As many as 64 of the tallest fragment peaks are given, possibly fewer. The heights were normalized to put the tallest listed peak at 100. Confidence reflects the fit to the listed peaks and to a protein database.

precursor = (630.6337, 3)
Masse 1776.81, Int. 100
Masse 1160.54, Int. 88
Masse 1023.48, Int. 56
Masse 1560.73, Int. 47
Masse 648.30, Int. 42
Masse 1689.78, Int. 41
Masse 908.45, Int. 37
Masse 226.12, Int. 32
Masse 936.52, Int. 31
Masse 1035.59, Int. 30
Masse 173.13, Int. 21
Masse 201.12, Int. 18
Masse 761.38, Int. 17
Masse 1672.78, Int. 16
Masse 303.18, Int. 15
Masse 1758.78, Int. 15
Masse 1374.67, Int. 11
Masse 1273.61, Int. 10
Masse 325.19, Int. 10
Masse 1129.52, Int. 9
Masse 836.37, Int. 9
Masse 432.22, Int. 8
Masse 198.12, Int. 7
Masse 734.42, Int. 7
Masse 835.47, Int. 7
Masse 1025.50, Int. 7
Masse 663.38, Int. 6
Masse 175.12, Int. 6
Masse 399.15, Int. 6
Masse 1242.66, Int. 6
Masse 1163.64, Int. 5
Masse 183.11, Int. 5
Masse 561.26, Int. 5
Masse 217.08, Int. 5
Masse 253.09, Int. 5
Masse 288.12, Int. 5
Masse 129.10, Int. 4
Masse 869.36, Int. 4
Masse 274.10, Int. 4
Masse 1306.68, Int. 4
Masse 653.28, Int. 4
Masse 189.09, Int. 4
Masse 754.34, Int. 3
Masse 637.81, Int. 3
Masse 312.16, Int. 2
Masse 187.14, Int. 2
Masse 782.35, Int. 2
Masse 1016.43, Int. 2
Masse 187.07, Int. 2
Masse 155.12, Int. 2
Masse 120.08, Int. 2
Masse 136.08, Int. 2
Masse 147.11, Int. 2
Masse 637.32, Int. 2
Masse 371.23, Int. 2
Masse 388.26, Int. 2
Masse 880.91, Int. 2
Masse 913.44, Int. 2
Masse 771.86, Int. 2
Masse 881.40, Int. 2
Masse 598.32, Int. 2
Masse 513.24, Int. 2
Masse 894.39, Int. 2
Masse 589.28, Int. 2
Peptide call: LSEGETLHDFISEEQR
Reliability: almost certain
Close rivals: none found
Cleavages seen: 14 of 15
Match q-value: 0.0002
Species: Trichoplusia ni
Precursor neutral mass: 1888.879 Da
Order taken from the database: G4-E5
Annotated peaks: y15 1776.81 | y9 1160.54 | y8 1023.48 | y13 1560.73 | y5 648.30 | y14 1689.78 | y7 908.45 | a2 173.13 | b2 201.12 | y6 761.38 | y2 303.18 | y15-H2O 1758.78 | y11 1374.67 | y10 1273.61 | b10 1129.52 | y3 432.22 | y1 175.12 | b2-H2O 183.11 | y4 561.26 | internal SE 217.08 | internal HD 253.09 | internal GET 288.12 | internal SEG 274.10 | internal SE-CO 189.09 | b3-H2O 312.16 | internal EG 187.07 | Imm-F 120.08 | y10^2 637.32 | y13-H2O^2 771.86 | internal LHDF 513.24

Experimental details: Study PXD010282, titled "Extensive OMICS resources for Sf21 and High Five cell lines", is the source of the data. The study covers Spodoptera frugiperda and Trichoplusia ni. Experimental condition: strain: High Five; material: cells; extract: tryptic peptides, high pH reversed-phase prefractionated; method: MaxQuant Andromeda peak list, HCD FTMS. Digested with trypsin. Note that fragments of known charge are reported as if singly charged.